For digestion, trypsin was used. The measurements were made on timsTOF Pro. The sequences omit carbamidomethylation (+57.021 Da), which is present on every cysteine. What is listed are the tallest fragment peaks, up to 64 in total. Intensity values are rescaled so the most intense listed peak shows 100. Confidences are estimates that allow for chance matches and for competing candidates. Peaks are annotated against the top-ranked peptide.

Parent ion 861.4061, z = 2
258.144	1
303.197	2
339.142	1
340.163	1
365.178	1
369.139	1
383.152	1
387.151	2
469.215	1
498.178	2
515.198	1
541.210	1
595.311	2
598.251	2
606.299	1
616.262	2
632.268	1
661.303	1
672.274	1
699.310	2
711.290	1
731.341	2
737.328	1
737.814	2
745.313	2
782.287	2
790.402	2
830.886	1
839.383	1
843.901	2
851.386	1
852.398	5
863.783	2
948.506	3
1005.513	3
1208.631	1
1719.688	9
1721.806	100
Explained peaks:
ion	m/z
b3-H2O	369.14
b3	387.15
b4-NH3	498.18
y5	595.31
b5-H2O	598.25
b5	616.26
b14-NH3^2+	737.33
prec-H2O^2+	852.40
y9	948.51
y10	1005.51
prec	1721.81
Interpretation: [+27.9949]-DKDQTTGPGQAYSLGR (30%)
Precursor neutral mass: 1720.798 Da